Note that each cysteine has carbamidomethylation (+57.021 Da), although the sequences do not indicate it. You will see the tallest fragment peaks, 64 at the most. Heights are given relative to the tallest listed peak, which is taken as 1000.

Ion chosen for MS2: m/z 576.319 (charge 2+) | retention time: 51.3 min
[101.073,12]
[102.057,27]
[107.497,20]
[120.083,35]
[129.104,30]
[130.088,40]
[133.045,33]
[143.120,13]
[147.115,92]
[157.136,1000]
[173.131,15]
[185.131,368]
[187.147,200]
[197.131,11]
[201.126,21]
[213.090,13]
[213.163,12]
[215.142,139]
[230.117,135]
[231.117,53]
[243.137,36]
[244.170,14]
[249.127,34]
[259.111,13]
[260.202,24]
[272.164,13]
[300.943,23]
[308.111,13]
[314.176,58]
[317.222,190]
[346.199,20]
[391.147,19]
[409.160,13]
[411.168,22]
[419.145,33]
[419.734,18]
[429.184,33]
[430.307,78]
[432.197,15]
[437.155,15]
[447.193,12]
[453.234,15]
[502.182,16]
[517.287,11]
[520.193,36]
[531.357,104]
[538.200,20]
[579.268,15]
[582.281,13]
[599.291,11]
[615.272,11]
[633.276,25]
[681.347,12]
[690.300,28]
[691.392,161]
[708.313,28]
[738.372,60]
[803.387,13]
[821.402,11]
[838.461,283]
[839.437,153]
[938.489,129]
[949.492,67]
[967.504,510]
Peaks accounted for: 147.115 y(1) +K, 260.202 y(2) +I, 317.222 y(3) +G, 430.307 y(4) +I, 531.357 y(5) +T, 691.392 y(6) +C, 346.199 y(6)^2+, 838.461 y(7) +F, 419.734 y(7)^2+, 967.504 y(8) +E, 185.131 b(2) +AI, 314.176 b(3) +E, 129.104 y(1)-H2O, 130.088 y(1)-NH3, 949.492 y(8)-H2O, 157.136 a(2), 187.147 internal TI-CO, 197.131 internal TI-H2O, 215.142 internal TI, 243.137 internal IE, 272.164 internal TIG, 308.111 internal FC, 391.147 internal FCT-H2O, 409.160 internal FCT, 419.145 internal EFC-H2O, 432.197 internal CTIG, 437.155 internal EFC, 538.200 internal EFCT, 102.057 immonium E, 120.083 immonium F, 133.045 immonium C(cam)
Candidate sequences:
* AIEFCTIGIK	confident, 99%
Calculated monoisotopic mass: 1150.6056 Da
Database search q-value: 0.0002
From protein: Helix-turn-helix transcriptional regulator (RAK27_03760, A0AAW9JW89)
Precursor neutral mass: 1150.623 Da

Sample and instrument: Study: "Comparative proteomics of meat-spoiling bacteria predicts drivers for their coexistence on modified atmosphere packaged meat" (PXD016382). The sample: material: bacterial cells; medium: meat simulation medium; time: exponential growth phase. The sample was digested using trypsin. Mass spectrometer: Q Exactive HF-X. Fragmentation method: HCD.